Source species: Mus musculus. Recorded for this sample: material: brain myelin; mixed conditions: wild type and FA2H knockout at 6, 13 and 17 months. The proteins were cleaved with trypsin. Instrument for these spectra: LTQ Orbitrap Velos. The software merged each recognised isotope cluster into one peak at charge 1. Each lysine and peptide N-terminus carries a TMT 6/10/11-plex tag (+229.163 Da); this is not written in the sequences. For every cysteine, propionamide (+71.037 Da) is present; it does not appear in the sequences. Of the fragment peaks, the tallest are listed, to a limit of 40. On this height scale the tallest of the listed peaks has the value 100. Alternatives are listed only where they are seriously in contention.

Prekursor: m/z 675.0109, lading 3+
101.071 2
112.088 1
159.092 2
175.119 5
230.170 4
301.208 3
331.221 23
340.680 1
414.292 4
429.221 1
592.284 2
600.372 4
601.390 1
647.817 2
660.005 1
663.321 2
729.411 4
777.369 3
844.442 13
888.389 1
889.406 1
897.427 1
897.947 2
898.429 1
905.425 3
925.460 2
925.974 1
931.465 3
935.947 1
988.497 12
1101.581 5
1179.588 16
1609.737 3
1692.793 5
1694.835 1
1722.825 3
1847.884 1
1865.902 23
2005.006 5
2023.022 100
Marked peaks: {"175.119": "y_1", "331.221": "y_2", "340.680": "y_5^2", "1179.588": "y_10", "647.817": "y_11^2", "1609.737": "y_13", "1722.825": "y_14", "301.208": "b_1", "414.292": "b_2", "600.372": "b_3", "729.411": "b_4", "844.442": "b_5", "988.497": "b_7", "1101.581": "b_8", "429.221": "y_3-NH3", "592.284": "y_4-NH3", "663.321": "y_5-NH3", "777.369": "y_6-NH3", "905.425": "y_7-NH3", "2023.022": "prec", "101.071": "imm(Q)", "112.088": "imm(R-NH3)", "159.092": "imm(W)", "230.170": "whole tag"}
Candidates: {"ALWEDSGIQNAYDRR": "99%"}
Molecular formula: C85[13C]4H136N25[15N]O28
Explained intensity: 81%
Cleavages seen: 10 of 14
Organism: Mus musculus
Observed mass: 2022.011 Da
Residues whose order the peaks leave open: S6-G7, Q9-N10, A11-D13